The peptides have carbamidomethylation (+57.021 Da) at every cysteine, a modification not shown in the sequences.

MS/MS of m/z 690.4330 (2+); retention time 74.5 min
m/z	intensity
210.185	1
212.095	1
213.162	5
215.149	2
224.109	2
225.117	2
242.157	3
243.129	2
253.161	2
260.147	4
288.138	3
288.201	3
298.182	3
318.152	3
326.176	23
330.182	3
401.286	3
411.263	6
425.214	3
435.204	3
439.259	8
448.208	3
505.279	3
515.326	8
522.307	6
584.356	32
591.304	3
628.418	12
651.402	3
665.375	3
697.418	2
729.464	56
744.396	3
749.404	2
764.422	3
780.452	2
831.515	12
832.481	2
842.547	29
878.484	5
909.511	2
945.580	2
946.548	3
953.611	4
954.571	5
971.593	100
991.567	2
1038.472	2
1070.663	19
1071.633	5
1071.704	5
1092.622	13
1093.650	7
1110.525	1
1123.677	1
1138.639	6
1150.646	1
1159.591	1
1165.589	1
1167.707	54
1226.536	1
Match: IVPVEITINLLR (very high)
Mods: none
Theoretical neutral mass: 1378.8548 Da
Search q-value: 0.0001
Measured neutral mass: 1378.851 Da
Order not shown by the fragments: I1-V2, L11-R12
Ions assigned:
210.185	1	?
212.095	1	?
213.162	5	b2
215.149	2	?
224.109	2	?
225.117	2	?
242.157	3	?
243.129	2	?
253.161	2	?
260.147	4	?
288.138	3	?
288.201	3	y2
298.182	3	?
318.152	3	?
326.176	23	?
330.182	3	?
401.286	3	y3
411.263	6	?
425.214	3	?
435.204	3	?
439.259	8	int PVEI
448.208	3	?
505.279	3	?
515.326	8	y4
522.307	6	?
584.356	32	y10^2
591.304	3	?
628.418	12	y5
651.402	3	b6
665.375	3	?
697.418	2	?
729.464	56	y6
744.396	3	?
749.404	2	?
764.422	3	?
780.452	2	?
831.515	12	?
832.481	2	?
842.547	29	y7
878.484	5	?
909.511	2	?
945.580	2	?
946.548	3	?
953.611	4	?
954.571	5	y8-NH3
971.593	100	y8
991.567	2	?
1038.472	2	?
1070.663	19	y9
1071.633	5	?
1071.704	5	?
1092.622	13	?
1093.650	7	?
1110.525	1	?
1123.677	1	?
1138.639	6	?
1150.646	1	?
1159.591	1	?
1165.589	1	?
1167.707	54	y10
1226.536	1	?

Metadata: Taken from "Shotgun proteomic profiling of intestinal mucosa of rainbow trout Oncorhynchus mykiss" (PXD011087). Species: Oncorhynchus mykiss. Protease used: trypsin. The instrument in this experiment was TripleTOF 5600.